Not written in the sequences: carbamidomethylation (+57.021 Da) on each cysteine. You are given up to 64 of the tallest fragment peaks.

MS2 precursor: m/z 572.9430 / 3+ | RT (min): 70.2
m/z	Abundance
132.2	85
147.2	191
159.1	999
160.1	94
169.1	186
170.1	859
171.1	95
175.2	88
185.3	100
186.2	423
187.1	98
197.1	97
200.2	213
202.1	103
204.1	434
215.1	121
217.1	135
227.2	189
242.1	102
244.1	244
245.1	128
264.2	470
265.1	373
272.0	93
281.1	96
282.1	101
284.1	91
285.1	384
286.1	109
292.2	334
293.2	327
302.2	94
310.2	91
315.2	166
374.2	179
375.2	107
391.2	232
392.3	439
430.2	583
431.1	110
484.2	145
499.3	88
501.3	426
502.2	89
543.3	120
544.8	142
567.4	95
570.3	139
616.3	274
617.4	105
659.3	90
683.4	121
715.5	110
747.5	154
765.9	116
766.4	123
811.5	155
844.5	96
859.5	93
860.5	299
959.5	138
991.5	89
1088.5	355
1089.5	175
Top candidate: WDQAKPFEVDAPEGK (firm)
Elemental formula: C78H113N19O25; Intensity explained: 39%; Source protein: leucine--tRNA ligase (AB1Y20_009959, A0AB34K324); Location: 25-39; Species: Prymnesium parvum; Measured neutral mass: 1715.807 Da; Stretches of unproven order: Q3-K5, A11-E13
Peak annotations: 147.2 = y1, 159.1 = Imm-W, 186.2 = y2-H2O, 204.1 = y2, 284.1 = b2-H2O, 302.2 = b2, 315.2 = y3-H2O or b5++, 430.2 = y4 or b3, 484.2 = b4-NH3 or y5-NH3, 501.3 = y5, 502.2 = y5 13C, 544.8 = y10++, 616.3 = y6, 617.4 = y6 13C, 715.5 = y7, 765.9 = y14++, 844.5 = y8, 991.5 = y9, 1088.5 = y10, 1089.5 = y10 13C

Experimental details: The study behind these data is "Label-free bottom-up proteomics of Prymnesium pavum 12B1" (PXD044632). Derived from Prymnesium parvum. Conditions of this sample: strain: 12B1; material: lyophilized cell pellet; extract: tryptic peptides (urea/SDS lysate). Protease used: trypsin. The instrument was Orbitrap Fusion, and the fragmentation method was HCD. MS2 resolution: low (0.5 m/z tolerance).